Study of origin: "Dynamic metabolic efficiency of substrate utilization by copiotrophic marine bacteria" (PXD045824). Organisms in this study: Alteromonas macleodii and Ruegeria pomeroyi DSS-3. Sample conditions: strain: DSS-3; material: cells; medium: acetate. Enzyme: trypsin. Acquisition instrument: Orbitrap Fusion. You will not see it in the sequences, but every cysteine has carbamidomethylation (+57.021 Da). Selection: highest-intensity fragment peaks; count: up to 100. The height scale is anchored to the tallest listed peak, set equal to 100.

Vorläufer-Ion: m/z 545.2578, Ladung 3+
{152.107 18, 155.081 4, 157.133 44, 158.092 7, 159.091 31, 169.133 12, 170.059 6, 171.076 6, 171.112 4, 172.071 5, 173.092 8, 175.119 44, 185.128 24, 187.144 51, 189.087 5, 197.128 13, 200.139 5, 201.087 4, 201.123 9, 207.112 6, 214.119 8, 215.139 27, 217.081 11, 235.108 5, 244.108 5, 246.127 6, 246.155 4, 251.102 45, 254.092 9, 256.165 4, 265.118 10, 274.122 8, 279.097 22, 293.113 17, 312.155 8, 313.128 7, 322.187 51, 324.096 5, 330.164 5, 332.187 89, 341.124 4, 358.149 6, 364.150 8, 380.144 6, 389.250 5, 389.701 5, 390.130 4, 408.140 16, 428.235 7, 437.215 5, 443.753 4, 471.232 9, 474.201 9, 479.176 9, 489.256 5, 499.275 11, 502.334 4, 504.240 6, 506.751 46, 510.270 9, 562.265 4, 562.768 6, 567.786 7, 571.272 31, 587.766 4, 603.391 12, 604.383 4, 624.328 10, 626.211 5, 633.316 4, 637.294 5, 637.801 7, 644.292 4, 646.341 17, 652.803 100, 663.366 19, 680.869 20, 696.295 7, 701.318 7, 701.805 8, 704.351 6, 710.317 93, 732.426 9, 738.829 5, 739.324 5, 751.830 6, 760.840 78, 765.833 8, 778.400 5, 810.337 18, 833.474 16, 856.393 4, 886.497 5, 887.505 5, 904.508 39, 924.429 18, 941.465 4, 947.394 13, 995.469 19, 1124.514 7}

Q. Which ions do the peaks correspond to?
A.
175.119: y1
663.366: y5
332.187: y5(2+)
778.400: y6
389.701: y6(2+)
941.465: y7
471.232: y7(2+)
506.751: y8(2+)
571.272: y9(2+)
652.803: y10(2+)
710.317: y11(2+)
760.840: y12(2+)
215.139: b2
330.164: b3
158.092: y1-NH3
428.235: y3-NH3
499.275: y4-NH3
646.341: y5-NH3
924.429: y7-NH3
995.469: y8-NH3
1124.514: y9-NH3
562.265: y9-H2O(2+)
644.292: y10-NH3(2+)
701.318: y11-H2O(2+)
701.805: y11-NH3(2+)
751.830: y12-H2O(2+)
197.128: b2-H2O
312.155: b3-H2O
187.144: a2
173.092: internal EA-CO
189.087: internal TD-CO
201.087: internal EA
207.112: internal AY-CO
217.081: internal TD
235.108: internal AY
251.102: internal DY-CO
265.118: internal YE-CO
279.097: internal DY
293.113: internal YE
364.150: internal YEA
380.144: internal TDY
390.130: internal DYE-H2O
408.140: internal DYE
479.176: internal DYEA
489.256: internal FANR

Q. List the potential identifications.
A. LTDYEAYDFANRR
P(correct): 99%
Further peaks fit a co-eluting peptide: AIATETLTLR, charge 2, m/z 544.82; its peaks: b2 185.128, b3 256.165, y3 389.250, y4 502.334, y6 732.426, y7 833.474, y8 904.508